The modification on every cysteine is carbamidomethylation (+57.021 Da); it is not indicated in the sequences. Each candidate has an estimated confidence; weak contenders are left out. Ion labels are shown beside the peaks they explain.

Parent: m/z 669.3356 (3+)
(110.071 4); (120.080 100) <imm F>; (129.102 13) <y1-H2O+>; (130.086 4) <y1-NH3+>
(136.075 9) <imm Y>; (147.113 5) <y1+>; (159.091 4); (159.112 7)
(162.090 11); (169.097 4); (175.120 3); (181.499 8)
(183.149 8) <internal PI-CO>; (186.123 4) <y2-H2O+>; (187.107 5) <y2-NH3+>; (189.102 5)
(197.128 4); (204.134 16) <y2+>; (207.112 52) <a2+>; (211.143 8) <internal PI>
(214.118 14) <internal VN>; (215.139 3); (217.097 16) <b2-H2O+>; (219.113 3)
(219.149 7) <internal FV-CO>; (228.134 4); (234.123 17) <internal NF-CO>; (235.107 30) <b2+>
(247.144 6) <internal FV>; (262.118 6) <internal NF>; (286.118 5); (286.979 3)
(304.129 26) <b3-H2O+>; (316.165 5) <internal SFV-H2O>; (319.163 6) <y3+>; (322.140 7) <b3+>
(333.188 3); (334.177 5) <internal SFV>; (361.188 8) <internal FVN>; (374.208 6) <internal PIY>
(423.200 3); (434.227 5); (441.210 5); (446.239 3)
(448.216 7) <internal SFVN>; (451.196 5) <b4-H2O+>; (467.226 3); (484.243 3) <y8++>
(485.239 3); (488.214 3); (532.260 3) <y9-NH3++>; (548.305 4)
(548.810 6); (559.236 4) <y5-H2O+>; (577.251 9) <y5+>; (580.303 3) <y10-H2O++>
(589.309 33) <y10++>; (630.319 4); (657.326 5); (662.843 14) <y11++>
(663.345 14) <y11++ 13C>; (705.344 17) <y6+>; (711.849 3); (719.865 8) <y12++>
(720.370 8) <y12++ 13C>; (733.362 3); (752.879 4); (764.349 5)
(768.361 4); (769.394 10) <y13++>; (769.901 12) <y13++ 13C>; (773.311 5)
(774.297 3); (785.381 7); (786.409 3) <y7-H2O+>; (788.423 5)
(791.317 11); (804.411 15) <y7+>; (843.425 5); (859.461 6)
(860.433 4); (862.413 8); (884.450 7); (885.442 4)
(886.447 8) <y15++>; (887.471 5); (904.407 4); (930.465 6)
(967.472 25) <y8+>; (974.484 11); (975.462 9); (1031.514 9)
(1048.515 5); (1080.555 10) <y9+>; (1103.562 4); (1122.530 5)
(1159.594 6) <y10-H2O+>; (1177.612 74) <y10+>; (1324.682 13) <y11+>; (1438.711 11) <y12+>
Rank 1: FSSFVNFPIYVKEEDGK, 0.99
PTMs: none; Intensity explained: 73%; Cleavages seen: 14 of 16; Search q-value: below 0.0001; Protein match: Heat shock protein 75, putative (TGME49_292920, A0A125YFW3); Location: 361-377; Organism: Toxoplasma gondii; Neutral mass: 2004.985 Da; Residues whose order the peaks leave open: F1-S2

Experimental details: The biological material was derived from Toxoplasma gondii ME49. The sample: strain: ME49; extract: in-gel tryptic digest. Cleaved with trypsin. Note that the instrument was Orbitrap Eclipse.